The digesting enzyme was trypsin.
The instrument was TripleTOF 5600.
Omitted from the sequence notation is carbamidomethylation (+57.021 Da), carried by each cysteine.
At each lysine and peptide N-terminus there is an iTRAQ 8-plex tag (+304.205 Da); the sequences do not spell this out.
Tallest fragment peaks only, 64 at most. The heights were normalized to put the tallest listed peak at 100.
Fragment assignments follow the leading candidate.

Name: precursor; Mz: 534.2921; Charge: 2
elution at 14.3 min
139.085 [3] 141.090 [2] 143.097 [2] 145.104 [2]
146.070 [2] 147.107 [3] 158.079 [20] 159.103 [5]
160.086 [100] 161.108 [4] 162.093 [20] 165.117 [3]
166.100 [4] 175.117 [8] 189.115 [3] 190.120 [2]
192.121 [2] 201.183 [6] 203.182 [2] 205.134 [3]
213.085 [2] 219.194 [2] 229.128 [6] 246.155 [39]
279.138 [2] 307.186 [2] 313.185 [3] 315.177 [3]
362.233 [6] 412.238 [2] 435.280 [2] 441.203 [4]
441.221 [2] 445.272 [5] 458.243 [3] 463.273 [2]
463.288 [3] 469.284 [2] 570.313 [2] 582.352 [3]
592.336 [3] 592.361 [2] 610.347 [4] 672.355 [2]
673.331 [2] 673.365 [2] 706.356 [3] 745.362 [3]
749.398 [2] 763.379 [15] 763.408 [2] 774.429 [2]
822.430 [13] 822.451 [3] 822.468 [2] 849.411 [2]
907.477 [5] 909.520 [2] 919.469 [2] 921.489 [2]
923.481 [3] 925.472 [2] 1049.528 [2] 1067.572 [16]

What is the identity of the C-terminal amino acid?
R, that is, arginine.

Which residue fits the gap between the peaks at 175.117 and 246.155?
Observed 71.038, residue mass 71.037, matched to alanine (A).

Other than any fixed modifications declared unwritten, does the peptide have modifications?
No, there is none to report.

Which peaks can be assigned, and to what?
y1 +R (175.117), y2 +A (246.155), y4 +PD (458.243), y6 +TF (706.356), b1 +G (362.233), b2 +T (463.288), b3 +F (610.347), b5 +PD (822.430), y2-NH3 (229.128), y4-NH3 (441.203), b2-H2O (445.272), b3-H2O (592.336), a2 (435.280), a3 (582.352), parent (1067.572)

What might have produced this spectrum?
GTFPDAR
Confidence: firm, 98%

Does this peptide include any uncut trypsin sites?
There are none.